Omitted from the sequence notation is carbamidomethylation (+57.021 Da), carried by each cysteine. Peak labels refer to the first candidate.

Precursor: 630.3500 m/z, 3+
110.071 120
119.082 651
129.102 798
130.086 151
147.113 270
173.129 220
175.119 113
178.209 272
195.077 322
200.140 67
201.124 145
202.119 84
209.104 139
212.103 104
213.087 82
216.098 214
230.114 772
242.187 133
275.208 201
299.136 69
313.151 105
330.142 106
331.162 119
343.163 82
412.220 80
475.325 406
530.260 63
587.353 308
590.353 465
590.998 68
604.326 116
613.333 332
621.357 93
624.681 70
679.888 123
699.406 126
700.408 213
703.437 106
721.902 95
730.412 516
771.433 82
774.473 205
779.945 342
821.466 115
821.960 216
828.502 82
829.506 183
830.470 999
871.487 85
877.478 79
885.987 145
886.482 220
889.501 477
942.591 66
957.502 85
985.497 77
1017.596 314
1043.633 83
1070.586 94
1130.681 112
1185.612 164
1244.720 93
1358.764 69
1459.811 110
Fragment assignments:
147.11 y1 +K
275.21 y2 +K
475.33 y4 +SL
590.35 y5 +N(deam)
703.44 y6 +I
774.47 y7 +A
889.50 y8 +D
1017.60 y9 +K
1130.68 y10 +L
1244.72 y11 +N
1358.76 y12 +N
679.89 y12(2+)
1459.81 y13 +T
730.41 y13(2+)
779.95 y14(2+) +V
830.47 y15(2+) +T
230.11 b2 +TQ
331.16 b3 +T
129.10 y1-18
130.09 y1-17
871.49 y8-18
721.90 y13-17(2+)
771.43 y14-17(2+)
821.47 y15-18(2+)
821.96 y15-17(2+)
885.99 y16-17(2+)
212.10 b2-18
213.09 b2-17
313.15 b3-18
412.22 b4-18
202.12 a2
624.68 precursor-17(3+)
173.13 internal TV-28
201.12 internal TV
216.10 internal TN
242.19 internal LK
330.14 internal TNN
886.48 y16-17(2+) isotope
Match: TQTVTNNLKDAIN(deam)SLKK
Match confidence: 0.99
Monoisotopic mass: 1888.0266 Da
Error: +0.9 ppm
Matched intensity: 69%
Order taken from the database: T1-Q2, S14-L15

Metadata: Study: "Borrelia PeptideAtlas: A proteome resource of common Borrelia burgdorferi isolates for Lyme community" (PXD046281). This sample is of Borreliella burgdorferi origin. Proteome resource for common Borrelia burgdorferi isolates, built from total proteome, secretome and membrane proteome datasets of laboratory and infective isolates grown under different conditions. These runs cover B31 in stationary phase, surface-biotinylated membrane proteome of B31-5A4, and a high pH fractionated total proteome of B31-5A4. Experimental condition: run type: fraction series; strain: B31-5A4; extract: total proteome, high pH reversed-phase fractionation; fraction: fraction 4.